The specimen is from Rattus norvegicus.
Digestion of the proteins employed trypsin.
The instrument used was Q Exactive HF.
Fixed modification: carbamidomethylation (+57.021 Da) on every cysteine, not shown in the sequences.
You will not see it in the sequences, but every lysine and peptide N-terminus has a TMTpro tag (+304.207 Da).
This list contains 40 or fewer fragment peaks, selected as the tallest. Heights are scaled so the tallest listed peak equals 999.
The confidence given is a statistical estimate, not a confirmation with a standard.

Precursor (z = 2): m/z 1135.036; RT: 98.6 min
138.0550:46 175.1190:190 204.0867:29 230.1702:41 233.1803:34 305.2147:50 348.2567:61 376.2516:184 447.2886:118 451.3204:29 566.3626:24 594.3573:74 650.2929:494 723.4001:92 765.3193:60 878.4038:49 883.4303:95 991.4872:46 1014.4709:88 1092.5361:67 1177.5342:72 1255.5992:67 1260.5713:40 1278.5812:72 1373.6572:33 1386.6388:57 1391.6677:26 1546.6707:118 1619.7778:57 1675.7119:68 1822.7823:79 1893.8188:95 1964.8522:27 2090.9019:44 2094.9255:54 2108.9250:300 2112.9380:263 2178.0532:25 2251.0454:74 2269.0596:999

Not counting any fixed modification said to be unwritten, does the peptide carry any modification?
No reportable modification.

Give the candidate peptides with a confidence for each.
AAFECMYTLLDSCLDR
Certainty: 0.99

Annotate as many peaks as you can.
y1 = 175.1190, whole tag = 305.2147, a1 = 348.2567, b1 = 376.2516, b2 = 447.2886, a3 = 566.3626, b3 = 594.3573, y5 = 650.2929, b4 = 723.4001, y6 = 765.3193, y7 = 878.4038, b5 = 883.4303, y8 = 991.4872, b6 = 1014.4709, y9 = 1092.5361, b7 = 1177.5342, y10 = 1255.5992, b8-H2O = 1260.5713, b8 = 1278.5812, b9-H2O = 1373.6572, y11 = 1386.6388, b9 = 1391.6677, y12 = 1546.6707, b11 = 1619.7778, y13 = 1675.7119, y14 = 1822.7823, y15 = 1893.8188, prec = 2269.0596